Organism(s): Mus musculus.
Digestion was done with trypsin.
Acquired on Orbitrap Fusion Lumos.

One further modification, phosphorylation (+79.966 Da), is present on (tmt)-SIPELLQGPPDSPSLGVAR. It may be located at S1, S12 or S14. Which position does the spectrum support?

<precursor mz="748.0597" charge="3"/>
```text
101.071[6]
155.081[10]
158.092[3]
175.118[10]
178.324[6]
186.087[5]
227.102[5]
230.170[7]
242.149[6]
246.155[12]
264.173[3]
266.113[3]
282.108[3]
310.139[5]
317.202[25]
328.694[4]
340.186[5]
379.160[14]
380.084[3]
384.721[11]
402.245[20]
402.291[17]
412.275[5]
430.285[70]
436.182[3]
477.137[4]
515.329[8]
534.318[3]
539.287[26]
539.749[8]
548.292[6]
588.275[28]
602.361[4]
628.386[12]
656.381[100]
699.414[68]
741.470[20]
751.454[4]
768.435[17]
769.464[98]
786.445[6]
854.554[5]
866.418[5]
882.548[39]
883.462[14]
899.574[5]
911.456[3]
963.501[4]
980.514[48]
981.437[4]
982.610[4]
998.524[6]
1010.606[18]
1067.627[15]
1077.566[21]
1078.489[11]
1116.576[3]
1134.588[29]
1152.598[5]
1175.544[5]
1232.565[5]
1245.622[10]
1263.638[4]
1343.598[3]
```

The residue carrying it is S12: (tmt)-SIPELLQGPPDS(ph)PSLGVAR. When tested against y6 at 602.361 and y7 at 699.414, the placement at S12 holds and the placement at S14 does not. The ions b2 at 430.285, b4 at 656.381 and b5 at 769.464 fit S12 and not S1.

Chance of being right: 0.99
Labelled peaks: y1 +R (175.118); y2 +A (246.155); y4 +GV (402.245); y5 +L (515.329); y6 +S (602.361); y7 +P (699.414); y8 +S(ph) (866.418); y9 +D (981.437); y10 +P (1078.489); y10 2+ (539.749); y11 +P (1175.544); y11 2+ (588.275); y12 +G (1232.565); b1 +(tmt)-S (317.202); b2 +I (430.285); b4 +PE (656.381); b5 +L (769.464); b6 +L (882.548); b7 +Q (1010.606); b8 +G (1067.627); y1-NH3 (158.092); y8-H3PO4 (768.435); y8-H3PO4 2+ (384.721); y9-H3PO4 (883.462); y10-H3PO4 (980.514); y11-H3PO4 (1077.566); y11-H3PO4 2+ (539.287); y12-H3PO4 (1134.588); y13-NH3 (1343.598); b2-H2O (412.275); b5-H2O (751.454); a2 (402.291); a4 (628.386); a5 (741.470); a6 (854.554); a7 (982.610); internal GP (155.081); internal QG (186.087); internal PE (227.102); internal LQ (242.149); internal PPD (310.139); internal IPE (340.186); internal PDS(ph) (380.084); internal PPDS(ph) (477.137); imm(Q) (101.071); cleaved tag (230.170)